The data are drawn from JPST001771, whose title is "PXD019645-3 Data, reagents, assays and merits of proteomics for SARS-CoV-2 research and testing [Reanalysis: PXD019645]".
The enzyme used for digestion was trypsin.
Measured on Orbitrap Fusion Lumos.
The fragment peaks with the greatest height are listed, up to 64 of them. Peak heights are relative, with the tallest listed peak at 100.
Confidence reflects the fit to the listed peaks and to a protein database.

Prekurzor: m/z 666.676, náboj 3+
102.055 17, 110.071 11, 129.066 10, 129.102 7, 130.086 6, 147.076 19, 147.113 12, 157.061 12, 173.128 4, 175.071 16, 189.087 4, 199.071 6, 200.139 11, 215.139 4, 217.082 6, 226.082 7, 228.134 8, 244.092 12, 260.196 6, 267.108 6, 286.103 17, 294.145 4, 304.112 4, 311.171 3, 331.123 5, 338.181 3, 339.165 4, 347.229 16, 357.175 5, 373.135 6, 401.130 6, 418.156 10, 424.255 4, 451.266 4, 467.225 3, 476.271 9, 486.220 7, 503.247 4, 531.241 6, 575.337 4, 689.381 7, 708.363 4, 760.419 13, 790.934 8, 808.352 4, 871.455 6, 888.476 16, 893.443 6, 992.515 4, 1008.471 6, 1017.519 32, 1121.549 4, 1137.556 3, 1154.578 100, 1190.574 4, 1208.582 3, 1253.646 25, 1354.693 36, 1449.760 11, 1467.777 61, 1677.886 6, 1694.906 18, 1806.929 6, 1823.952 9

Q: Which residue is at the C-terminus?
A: Lysine [K].

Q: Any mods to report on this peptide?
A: No modifications to list.

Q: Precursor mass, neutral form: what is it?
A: The neutral mass is 1997.006 Da, from (m/z − 1.00728) × 3.

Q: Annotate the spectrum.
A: 102.055 (Imm-E), 110.071 (Imm-H), 129.102 (y1-H2O), 130.086 (y1-NH3), 147.076 (a2), 147.113 (y1), 157.061 (b2-H2O), 175.071 (b2), 189.087 (internal SE-CO), 199.071 (internal SE-H2O), 200.139 (internal NI-CO), 215.139 (internal LT), 217.082 (internal SE), 226.082 (internal EN-H2O), 228.134 (internal NI), 244.092 (internal EN), 260.196 (y2), 267.108 (internal HE), 286.103 (b3-H2O), 304.112 (b3), 331.123 (internal SEN), 338.181 (internal TVH), 339.165 (internal ENI-H2O), 347.229 (y3), 357.175 (internal ENI), 401.130 (b4-NH3), 418.156 (b4), 451.266 (internal LTVH), 467.225 (internal TVHE), 476.271 (y4), 503.247 (a5), 531.241 (b5), 575.337 (y5), 689.381 (y6), 760.419 (y7), 790.934 (y14++), 871.455 (y8-NH3), 888.476 (y8), 1017.519 (y9), 1137.556 (y10-NH3), 1154.578 (y10), 1253.646 (y11), 1354.693 (y12), 1449.760 (y13-H2O), 1467.777 (y13), 1677.886 (y15-NH3), 1694.906 (y15), 1806.929 (y16-NH3), 1823.952 (y16)

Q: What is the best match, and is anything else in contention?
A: SSENILTVHEQANVESLK 99%